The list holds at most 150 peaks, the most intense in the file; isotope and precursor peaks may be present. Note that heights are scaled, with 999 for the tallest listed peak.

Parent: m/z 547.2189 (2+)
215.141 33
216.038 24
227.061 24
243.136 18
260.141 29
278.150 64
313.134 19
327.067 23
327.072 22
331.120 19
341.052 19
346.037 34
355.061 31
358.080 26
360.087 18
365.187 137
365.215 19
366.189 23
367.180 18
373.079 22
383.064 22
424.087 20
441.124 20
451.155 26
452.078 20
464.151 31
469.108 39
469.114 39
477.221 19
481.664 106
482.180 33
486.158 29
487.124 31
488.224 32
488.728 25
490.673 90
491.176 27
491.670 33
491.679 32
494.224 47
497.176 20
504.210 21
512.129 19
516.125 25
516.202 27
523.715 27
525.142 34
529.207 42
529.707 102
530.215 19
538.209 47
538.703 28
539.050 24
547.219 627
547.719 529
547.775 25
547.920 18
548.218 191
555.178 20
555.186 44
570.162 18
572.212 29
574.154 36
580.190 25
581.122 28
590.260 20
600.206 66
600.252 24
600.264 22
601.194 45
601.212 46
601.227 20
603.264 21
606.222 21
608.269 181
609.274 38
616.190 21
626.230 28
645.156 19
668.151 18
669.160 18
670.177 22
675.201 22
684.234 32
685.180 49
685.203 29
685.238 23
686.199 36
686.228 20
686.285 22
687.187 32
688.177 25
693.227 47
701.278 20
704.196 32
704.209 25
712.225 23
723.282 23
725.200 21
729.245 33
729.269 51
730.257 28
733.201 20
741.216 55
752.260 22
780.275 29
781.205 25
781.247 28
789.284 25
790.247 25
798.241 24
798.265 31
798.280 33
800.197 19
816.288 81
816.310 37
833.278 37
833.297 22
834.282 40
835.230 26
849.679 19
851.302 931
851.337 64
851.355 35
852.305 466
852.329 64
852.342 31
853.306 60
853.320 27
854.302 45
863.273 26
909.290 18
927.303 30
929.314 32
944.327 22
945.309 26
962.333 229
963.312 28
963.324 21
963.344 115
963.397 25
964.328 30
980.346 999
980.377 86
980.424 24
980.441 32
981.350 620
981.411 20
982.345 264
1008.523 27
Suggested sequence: IEY(ph)NESMK
Confidence in the match: almost certain
Other contenders: none close
Elemental formula: C43H69N10O19PS
Calculated monoisotopic mass: 1092.4199 Da
Precursor mass error: +3.1 ppm
Share of listed intensity explained: 59%
Taxon: Homo sapiens
Assigned peaks: 215.141 [a2], 243.136 [b2], 260.141 [y2-H2O], 278.150 [y2], 358.080 [internal-Y(ph)N], 365.187 [y3], 366.189 [y3 iso1], 373.079 [internal-EY(ph)], 469.108 [internal-EY(ph)N-H2O], 481.664 [y7-H2O^2], 486.158 [b3], 487.124 [internal-EY(ph)N], 490.673 [y7^2], 491.176 [y7^2 iso1], 491.679 [y7^2 iso2], 494.224 [y4], 538.209 [parent-H2O^2], 538.703 [parent-NH3^2], 547.219 [parent^2], 547.719 [parent^2 iso1], 548.218 [parent^2 iso2], 572.212 [a4], 574.154 [internal-Y(ph)NES], 590.260 [y5-H2O], 600.206 [b4], 608.269 [y5], 609.274 [y5 iso1], 712.225 [b5-NH3], 729.245 [b5], 798.265 [b6-H2O], 816.288 [b6], 833.297 [y6-H2O], 834.282 [y6-NH3], 851.302 [y6], 852.305 [y6 iso1], 853.306 [y6 iso2], 929.314 [b7-H2O], 962.333 [y7-H2O], 963.312 [y7-NH3], 963.344 [y7-H2O iso1], 980.346 [y7]

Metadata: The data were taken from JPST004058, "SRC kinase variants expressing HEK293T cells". Sample organism: Homo sapiens. Peptides were generated by digestion with trypsin.